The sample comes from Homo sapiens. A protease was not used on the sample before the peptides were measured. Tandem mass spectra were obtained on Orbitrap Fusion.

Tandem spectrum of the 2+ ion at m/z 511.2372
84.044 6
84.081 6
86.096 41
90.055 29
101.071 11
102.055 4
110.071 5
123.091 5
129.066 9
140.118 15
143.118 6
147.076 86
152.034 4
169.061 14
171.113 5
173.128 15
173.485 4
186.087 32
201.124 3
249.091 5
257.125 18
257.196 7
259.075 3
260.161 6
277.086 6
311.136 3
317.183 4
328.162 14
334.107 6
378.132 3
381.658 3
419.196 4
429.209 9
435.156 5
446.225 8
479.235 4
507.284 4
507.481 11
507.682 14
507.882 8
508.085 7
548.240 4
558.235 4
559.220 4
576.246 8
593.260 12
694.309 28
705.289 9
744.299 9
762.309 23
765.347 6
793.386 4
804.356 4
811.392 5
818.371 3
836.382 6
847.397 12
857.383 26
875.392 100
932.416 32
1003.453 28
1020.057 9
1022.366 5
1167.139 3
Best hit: GQAATM[Oxidation]EGIGA (0.99)
Formula: C40H68N12O17S; Precursor mass error: +5.1 ppm; Share of listed intensity explained: 78%; Cleavages seen: 9 of 10; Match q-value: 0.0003; Protein match: Non-POU domain-containing octamer-binding protein (NONO, Q15233); Residues: 436-446; Taxon: Homo sapiens; Measured neutral mass: 1020.460 Da; Order taken from the database: G1-Q2
Peak assignments:
84.044 6 immonium E-H2O
84.081 6 none
86.096 41 immonium L/I
90.055 29 y1
101.071 11 immonium Q
102.055 4 immonium E
110.071 5 none
123.091 5 none
129.066 9 y2-H2O
140.118 15 none
143.118 6 int GI-CO
147.076 86 y2
152.034 4 none
169.061 14 b2-NH3
171.113 5 int GI
173.128 15 none
173.485 4 none
186.087 32 b2
201.124 3 none
249.091 5 int TM[Oxidation]
257.125 18 b3
257.196 7 none
259.075 3 int M[Oxidation]E-H2O
260.161 6 y3
277.086 6 int M[Oxidation]E
311.136 3 b4-NH3
317.183 4 y4
328.162 14 b4
334.107 6 int M[Oxidation]EG
378.132 3 int TM[Oxidation]E
381.658 3 none
419.196 4 none
429.209 9 b5
435.156 5 int TM[Oxidation]EG
446.225 8 y5
479.235 4 p-CH4SO 2+
507.284 4 none
507.481 11 none
507.682 14 none
507.882 8 none
508.085 7 none
548.240 4 none
558.235 4 b6-H2O
559.220 4 b6-NH3
576.246 8 b6
593.260 12 y6
694.309 28 y7
705.289 9 b7
744.299 9 b8-H2O
762.309 23 b8
765.347 6 y8
793.386 4 none
804.356 4 none
811.392 5 b9-CH4SO
818.371 3 y9-H2O
836.382 6 y9
847.397 12 a9
857.383 26 b9-H2O
875.392 100 b9
932.416 32 b10
1003.453 28 none
1020.057 9 none
1022.366 5 none
1167.139 3 none